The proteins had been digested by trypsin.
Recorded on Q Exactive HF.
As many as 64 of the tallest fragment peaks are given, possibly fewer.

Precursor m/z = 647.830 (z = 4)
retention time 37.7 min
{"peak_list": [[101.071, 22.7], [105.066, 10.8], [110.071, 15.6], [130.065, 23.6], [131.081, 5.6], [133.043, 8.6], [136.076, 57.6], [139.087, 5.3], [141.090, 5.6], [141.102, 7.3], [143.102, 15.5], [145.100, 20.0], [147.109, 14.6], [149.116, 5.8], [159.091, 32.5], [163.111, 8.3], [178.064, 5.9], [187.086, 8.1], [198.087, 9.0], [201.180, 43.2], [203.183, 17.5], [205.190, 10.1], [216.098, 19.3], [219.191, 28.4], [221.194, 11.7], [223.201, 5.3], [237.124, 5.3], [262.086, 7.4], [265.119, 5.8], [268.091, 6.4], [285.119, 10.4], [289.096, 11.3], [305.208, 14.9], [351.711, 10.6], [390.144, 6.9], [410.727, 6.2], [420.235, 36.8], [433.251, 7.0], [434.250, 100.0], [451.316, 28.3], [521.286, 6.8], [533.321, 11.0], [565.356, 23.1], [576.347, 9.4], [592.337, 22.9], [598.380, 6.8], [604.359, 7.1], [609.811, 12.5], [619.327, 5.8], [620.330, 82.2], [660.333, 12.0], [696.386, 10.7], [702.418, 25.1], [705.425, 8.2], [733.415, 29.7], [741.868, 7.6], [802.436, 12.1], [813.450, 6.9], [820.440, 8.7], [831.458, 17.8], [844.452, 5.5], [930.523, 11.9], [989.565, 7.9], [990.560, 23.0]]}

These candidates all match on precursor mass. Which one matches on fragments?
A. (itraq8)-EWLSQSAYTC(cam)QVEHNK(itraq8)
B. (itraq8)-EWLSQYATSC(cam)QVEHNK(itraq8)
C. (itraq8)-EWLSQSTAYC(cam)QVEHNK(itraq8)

Choose A, (itraq8)-EWLSQSAYTC(cam)QVEHNK(itraq8). The b and y ions that match come to 13 for A, 11 for B and 11 for C.

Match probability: 99%
Assigned peaks:
  101.07 imm(Q)
  110.07 imm(H)
  133.04 imm(C(cam))
  136.08 imm(Y)
  159.09 imm(W)
  198.09 int(SQ-H2O)
  216.10 int(SQ)
  262.09 int(TC(cam))
  289.10 int(C(cam)Q)
  305.21 whole tag
  351.71 y3 2+
  390.14 int(TC(cam)Q)
  434.25 b1
  451.32 y1
  521.29 y6-NH3 2+
  565.36 y2
  592.34 a2
  609.81 y7 2+
  620.33 b2
  660.33 y8 2+
  702.42 y3
  705.43 a3
  733.42 b3
  741.87 y9 2+
  802.44 b4-H2O
  813.45 y4-H2O
  820.44 b4
  831.46 y4
  930.52 y5